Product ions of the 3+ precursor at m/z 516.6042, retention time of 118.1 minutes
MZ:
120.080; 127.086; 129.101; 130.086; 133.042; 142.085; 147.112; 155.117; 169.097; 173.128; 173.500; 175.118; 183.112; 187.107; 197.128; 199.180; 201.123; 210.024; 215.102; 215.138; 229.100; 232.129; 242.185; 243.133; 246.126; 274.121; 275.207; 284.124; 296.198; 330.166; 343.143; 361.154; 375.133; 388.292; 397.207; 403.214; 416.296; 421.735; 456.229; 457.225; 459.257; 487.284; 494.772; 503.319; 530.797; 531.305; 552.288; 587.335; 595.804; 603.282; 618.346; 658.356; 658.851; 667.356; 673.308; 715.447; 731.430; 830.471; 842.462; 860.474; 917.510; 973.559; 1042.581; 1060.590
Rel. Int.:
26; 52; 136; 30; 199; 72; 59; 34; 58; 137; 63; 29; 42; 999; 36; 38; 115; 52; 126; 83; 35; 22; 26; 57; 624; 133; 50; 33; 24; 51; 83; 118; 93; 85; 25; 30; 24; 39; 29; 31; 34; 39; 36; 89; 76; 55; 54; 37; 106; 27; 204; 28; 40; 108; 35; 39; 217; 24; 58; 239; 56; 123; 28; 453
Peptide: DVC(cam)ISLEIDDLKK
Posterior probability: 99%
Calculated monoisotopic mass: 1546.7913 Da; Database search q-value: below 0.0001; Order not fixed by the main ion series: D1-V2
Ions assigned: 129.101 y1-H2O; 130.086 y1-NH3; 133.042 imm C(cam); 147.112 y1; 173.128 internal IS-CO; 183.112 internal IS-H2O; 187.107 a2; 201.123 internal IS; 215.102 b2; 215.138 internal LE-CO; 242.185 internal LK; 243.133 internal LE; 246.126 internal C(cam)I-CO; 274.121 internal C(cam)I; 275.207 y2; 330.166 internal SLE; 343.143 internal C(cam)IS-H2O; 361.154 internal C(cam)IS; 375.133 b3; 388.292 y3; 421.735 y7-H2O²⁺; 487.284 y8²⁺; 503.319 y4; 530.797 y9²⁺; 587.335 y10²⁺; 618.346 y5; 658.356 y11-H2O²⁺; 667.356 y11²⁺; 731.430 y6; 842.462 y7-H2O; 860.474 y7; 973.559 y8; 1042.581 y9-H2O; 1060.590 y9

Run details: The sample was obtained from Mus musculus. For digestion, trypsin was used. Tandem mass spectra were obtained on Orbitrap Fusion Lumos by means of HCD fragmentation.